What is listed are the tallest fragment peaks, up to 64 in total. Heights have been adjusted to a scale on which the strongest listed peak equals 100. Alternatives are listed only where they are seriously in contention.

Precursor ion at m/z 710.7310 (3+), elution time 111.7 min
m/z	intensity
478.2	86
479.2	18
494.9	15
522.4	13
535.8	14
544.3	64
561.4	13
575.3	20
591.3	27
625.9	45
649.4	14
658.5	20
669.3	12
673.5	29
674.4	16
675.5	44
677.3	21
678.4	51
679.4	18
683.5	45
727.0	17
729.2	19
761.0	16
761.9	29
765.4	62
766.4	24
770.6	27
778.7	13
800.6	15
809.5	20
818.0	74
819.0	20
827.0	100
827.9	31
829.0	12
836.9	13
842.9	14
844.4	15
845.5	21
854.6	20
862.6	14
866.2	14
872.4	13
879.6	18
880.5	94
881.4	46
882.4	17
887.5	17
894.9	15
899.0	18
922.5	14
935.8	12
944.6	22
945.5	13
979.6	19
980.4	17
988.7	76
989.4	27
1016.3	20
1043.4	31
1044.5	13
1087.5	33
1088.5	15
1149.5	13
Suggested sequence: NQVVHVPLEAYDSSLPLIK[Label:13C(6)15N(2)]
Confidence in the match: 99%
Modified residues: a heavy SILAC label on K19
Formula: C91[13C]6H156N22[15N]2O29
Calculated monoisotopic mass: 2129.1612 Da
Share of listed intensity explained: 58%
Bonds covered: 11 of 18
Protein match: Serine/threonine-protein kinase MRCK beta (CDC42BPB, Q9Y5S2)
Protein positions: 1223-1241
Taxon: Homo sapiens
Order not shown by the fragments: N1-Q2, H5-V6, P7-A10, P16-I18
Annotation:
478.2 → y4
479.2 → y4 iso1
522.4 → y9 2+
544.3 → b10 2+
591.3 → y5
625.9 → b11 2+
677.3 → b6
678.4 → y6
679.4 → y6 iso1
683.5 → b12 2+
765.4 → y7
766.4 → y7 iso1
818.0 → b15-H2O 2+
827.0 → b15 2+
845.5 → y15 2+
880.5 → y8
881.4 → y8 iso1
894.9 → y16 2+
944.6 → y17 2+
988.7 → b18 2+
1043.4 → y9
1044.5 → y9 iso1
1087.5 → b10
1088.5 → b10 iso1

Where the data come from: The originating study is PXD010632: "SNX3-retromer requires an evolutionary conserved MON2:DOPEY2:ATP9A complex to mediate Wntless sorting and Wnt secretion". Organism of origin: Homo sapiens. SILAC-labelled (light/medium/heavy) RPE-1 cells lysed in NP40 buffer; GFP nanotrap immunoisolation; pooled beads eluted in LDS buffer; SDS-PAGE separation; LC-MS/MS on LTQ Orbitrap Velos. Digestion: trypsin. Instrument: LTQ Orbitrap Velos, CID. Fragment tolerance: 0.5 m/z.